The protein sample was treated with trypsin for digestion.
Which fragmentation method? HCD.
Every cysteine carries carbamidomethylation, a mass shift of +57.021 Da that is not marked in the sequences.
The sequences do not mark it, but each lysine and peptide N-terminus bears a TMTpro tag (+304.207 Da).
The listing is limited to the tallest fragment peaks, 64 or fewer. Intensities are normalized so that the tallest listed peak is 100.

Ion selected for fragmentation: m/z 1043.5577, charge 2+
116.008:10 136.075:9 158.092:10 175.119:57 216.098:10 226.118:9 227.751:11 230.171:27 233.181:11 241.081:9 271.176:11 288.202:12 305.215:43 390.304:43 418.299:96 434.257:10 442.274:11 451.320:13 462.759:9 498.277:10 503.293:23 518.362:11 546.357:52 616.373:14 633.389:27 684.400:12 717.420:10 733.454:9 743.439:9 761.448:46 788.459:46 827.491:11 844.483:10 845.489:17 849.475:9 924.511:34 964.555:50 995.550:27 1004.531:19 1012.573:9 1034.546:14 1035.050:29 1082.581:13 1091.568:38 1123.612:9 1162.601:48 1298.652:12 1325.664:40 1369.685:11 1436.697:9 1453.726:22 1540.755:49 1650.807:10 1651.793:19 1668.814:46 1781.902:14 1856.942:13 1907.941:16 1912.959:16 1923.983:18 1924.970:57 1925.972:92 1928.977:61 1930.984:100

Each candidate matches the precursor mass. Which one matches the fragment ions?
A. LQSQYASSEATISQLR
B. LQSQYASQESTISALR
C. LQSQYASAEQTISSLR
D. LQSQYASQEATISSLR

Final answer: A, LQSQYASSEATISQLR.

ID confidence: 99%
Peak labels: {"175.12": "y1", "288.20": "y2", "503.29": "y4", "616.37": "y5", "717.42": "y6", "788.46": "y7", "1004.53": "y9", "1091.57": "y10", "1162.60": "y11", "1325.66": "y12", "1453.73": "y13", "1540.76": "y14", "1668.81": "y15", "418.30": "b1", "546.36": "b2", "633.39": "b3", "761.45": "b4", "924.51": "b5", "995.55": "b6", "1082.58": "b7", "1298.65": "b9", "1369.69": "b10", "158.09": "y1-NH3", "271.18": "y2-NH3", "1436.70": "y13-NH3", "1650.81": "y15-H2O", "1651.79": "y15-NH3", "743.44": "b4-H2O", "1781.90": "b14-NH3", "390.30": "a1", "518.36": "a2", "733.45": "a4", "1034.55": "precursor-H2O^2", "1035.05": "precursor-NH3^2", "216.10": "int(QS)", "136.08": "immonium Y", "305.22": "whole tag"}